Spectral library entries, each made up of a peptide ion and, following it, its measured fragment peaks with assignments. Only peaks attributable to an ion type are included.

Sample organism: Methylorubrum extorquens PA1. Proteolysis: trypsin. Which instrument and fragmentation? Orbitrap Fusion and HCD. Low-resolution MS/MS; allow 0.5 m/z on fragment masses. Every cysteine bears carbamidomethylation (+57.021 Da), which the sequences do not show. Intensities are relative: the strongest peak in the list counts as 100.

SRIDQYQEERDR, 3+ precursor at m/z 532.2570
1. 136.07   30 = imm. Y
2. 175.17   46 = y(1)
3. 223.61   33 = y(3)²⁺
4. 227.17   37 = b(2)-NH3
5. 244.17   19 = b(2)
6. 272.13   8 = y(2)-H2O
7. 288.09   49 = y(4)²⁺
8. 290.19   11 = y(2)
9. 472.22   85 = b(4)
10. 503.46   8 = y(11)³⁺
11. 526.59   100 = parent-H2O³⁺
12. 558.23   9 = y(4)-NH3
13. 562.34   86 = y(8)²⁺
14. 600.35   39 = b(5)
15. 601.40   12 = b(5) M+1
16. 619.93   55 = y(9)²⁺
17. 676.49   53 = y(10)²⁺
18. 687.32   21 = y(5)-NH3
19. 688.42   9 = y(5)-NH3 M+1
20. 711.12   95 = b(11)²⁺
21. 1020.56   21 = b(8)
Assignment confidence: 0.99